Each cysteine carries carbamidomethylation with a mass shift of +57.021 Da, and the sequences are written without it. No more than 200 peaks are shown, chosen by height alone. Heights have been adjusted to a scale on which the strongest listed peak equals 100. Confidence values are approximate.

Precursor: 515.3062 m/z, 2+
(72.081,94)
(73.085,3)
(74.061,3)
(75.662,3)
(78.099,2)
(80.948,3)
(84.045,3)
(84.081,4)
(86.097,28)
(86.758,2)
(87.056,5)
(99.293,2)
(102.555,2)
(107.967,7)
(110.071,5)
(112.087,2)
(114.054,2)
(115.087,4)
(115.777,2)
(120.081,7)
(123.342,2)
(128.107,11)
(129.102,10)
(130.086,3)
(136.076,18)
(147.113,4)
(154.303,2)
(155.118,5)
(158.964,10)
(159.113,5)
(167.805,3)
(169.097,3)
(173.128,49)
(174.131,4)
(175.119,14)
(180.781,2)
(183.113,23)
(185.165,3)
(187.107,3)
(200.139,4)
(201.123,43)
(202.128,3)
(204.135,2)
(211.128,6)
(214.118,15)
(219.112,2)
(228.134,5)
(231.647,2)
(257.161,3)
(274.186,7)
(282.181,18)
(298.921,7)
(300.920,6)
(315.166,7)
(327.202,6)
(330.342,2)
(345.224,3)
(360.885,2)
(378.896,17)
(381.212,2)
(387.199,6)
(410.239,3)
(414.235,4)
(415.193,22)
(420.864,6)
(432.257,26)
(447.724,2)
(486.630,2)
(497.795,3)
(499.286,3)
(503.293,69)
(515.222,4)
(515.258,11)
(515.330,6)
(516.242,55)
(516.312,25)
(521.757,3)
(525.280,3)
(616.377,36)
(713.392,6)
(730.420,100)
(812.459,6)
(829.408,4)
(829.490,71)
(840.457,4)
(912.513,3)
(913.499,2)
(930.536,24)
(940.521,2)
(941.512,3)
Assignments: imm V at 72.08; imm V isotope at 73.09; imm T at 74.06; imm L/I at 86.10; imm N at 87.06; imm R-NH3 at 112.09; a2 at 173.13; a2 isotope at 174.13; y1 at 175.12; b2-H2O at 183.11; int NL-CO at 200.14; b2 at 201.12; b2 isotope at 202.13; int VN at 214.12; int NL at 228.13; y2-NH3 at 257.16; y2 at 274.19; b3-H2O at 282.18; int TVN at 315.17; int VNL at 327.20; y3 at 345.22; b4 at 414.24; y4 at 432.26; y5 at 503.29; y6 at 616.38; y7-NH3 at 713.39; y7 at 730.42; y8-NH3 at 812.46; y8 at 829.49; y9 at 930.54
Best match: VTVNLASAVR [very strong, 99%]
Calculated monoisotopic mass: 1028.5978 Da
Precursor error: +0.0 ppm
Share of listed intensity explained: 66%
Cleavages seen: 9 of 9
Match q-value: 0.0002
Protein: ABC efflux transporter, ATP-binding protein, Drug Exporter-1 (DrugE1) Family (NVIE_019700, A0A060HRS3)
Taxon: Nitrososphaera viennensis
Precursor neutral mass: 1028.598 Da

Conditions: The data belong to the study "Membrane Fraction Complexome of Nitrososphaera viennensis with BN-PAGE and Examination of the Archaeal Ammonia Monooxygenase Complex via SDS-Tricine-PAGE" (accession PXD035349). The analysed material came from Nitrososphaera viennensis EN76. Sample details: strain: EN76; material: membrane fraction; medium: freshwater medium with ammonium chloride and pyruvate; setting: continuous bioreactor culture; extract: n-dodecyl-beta-D-maltoside solubilised membrane proteins, gel bands. The peptides come from proteins digested with trypsin. What were the spectra measured on? Q Exactive HF. Peaks come from MaxQuant's processed lists, in which most multiply charged fragments are given as 1+.